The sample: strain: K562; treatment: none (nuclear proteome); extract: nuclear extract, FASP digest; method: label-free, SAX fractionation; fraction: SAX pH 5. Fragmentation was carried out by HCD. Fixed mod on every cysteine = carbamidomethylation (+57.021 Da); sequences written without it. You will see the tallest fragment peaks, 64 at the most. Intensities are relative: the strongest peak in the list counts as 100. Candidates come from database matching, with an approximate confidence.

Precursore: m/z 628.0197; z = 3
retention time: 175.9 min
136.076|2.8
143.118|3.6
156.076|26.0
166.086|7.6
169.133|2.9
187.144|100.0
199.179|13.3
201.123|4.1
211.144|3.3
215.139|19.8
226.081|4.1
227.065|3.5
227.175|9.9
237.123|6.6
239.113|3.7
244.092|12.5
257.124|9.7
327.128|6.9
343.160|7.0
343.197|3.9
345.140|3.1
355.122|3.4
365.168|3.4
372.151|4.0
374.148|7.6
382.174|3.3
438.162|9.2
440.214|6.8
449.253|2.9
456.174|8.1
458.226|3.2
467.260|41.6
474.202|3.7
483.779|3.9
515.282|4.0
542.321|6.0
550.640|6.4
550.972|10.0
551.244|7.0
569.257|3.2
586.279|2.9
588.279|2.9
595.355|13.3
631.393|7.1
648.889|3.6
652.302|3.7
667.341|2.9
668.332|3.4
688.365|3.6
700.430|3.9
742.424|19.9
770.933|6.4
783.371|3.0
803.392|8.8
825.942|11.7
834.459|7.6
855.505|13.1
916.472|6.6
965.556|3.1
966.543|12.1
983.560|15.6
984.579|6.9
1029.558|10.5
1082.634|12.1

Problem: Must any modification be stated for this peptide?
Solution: No, none.

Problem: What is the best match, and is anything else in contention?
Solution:
* TLQDQTLVQIFKPLTH | 99%

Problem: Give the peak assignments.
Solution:
mz,ion
156.076,y1
187.144,a2
211.144,int PL
215.139,b2
239.113,y2-H2O
244.092,int QD
257.124,y2
327.128,int DQT-H2O
343.197,b3
345.140,int DQT
372.151,int QDQ
440.214,b4-H2O
449.253,y4-H2O
458.226,b4
467.260,y4
569.257,b5-NH3
586.279,b5
595.355,y5
648.889,y11++
742.424,y6
825.942,y14-NH3++
834.459,y14++
855.505,y7
965.556,y8-H2O
966.543,y8-NH3
983.560,y8
1082.634,y9

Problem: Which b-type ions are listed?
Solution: b2, b3, b4 and b5.

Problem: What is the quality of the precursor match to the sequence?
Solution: The calculated m/z equals 628.0193; accordingly, the error equals +0.7 ppm.